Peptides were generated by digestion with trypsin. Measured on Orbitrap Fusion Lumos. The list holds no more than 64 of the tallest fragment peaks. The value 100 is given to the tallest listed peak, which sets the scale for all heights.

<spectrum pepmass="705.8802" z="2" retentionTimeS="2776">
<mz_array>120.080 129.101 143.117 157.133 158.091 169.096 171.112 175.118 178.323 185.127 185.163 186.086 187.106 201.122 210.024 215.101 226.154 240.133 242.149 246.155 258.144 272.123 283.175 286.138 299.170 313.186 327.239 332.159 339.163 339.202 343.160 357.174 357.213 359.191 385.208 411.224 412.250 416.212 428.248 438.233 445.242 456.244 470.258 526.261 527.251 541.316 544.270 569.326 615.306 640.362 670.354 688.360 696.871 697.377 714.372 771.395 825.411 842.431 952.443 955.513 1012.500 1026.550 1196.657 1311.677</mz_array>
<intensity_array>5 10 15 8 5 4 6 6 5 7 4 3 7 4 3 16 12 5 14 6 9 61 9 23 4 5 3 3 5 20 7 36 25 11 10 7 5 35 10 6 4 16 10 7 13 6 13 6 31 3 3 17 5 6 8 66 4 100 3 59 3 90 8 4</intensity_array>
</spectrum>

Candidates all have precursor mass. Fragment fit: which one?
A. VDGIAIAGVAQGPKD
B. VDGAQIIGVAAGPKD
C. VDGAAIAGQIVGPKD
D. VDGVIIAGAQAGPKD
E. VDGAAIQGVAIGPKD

The answer is A.

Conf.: very strong
Peak identities: internal GI-CO = 143.117, internal IA-CO = 157.133, internal QG-CO = 158.091, internal GI = 171.112, internal IA = 185.127, internal QG = 186.086, a2 = 187.106, b2 = 215.101, internal PK = 226.154, internal GIA = 242.149, b3 = 272.123, internal GPK = 283.175, internal DGI = 286.138, internal VAQ = 299.170, internal AIAG = 313.186, internal DGIA = 357.174, a4 = 357.213, y3 = 359.191, b4 = 385.208, y4 = 416.212, a5 = 428.248, b5-H2O = 438.233, b5 = 456.244, y5-H2O = 526.261, y5 = 544.270, b6 = 569.326, y6 = 615.306, b7 = 640.362, precursor-H2O²⁺ = 696.871, b8 = 697.377, y7 = 714.372, y8 = 771.395, y9-NH3 = 825.411, y9 = 842.431, y10 = 955.513, y11 = 1026.550, y13 = 1196.657, y14 = 1311.677